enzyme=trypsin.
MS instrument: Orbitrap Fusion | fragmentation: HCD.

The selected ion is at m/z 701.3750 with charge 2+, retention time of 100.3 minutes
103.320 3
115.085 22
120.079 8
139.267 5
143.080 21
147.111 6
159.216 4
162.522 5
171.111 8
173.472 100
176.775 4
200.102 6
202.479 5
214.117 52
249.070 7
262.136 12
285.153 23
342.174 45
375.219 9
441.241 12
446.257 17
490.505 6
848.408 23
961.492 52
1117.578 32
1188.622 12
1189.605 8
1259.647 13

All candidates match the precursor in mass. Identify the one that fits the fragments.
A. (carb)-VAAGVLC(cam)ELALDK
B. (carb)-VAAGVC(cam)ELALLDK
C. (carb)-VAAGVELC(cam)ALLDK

Answer: A

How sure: fairly confident
Peak annotations:
a1: 115.085
b1: 143.080
y1: 147.111
internal AAG: 200.102
b2: 214.117
y2: 262.136
b3: 285.153
b4: 342.174
y3: 375.219
b5: 441.241
y4: 446.257
y7: 848.408
y8: 961.492
y10: 1117.578
y11: 1188.622
y12: 1259.647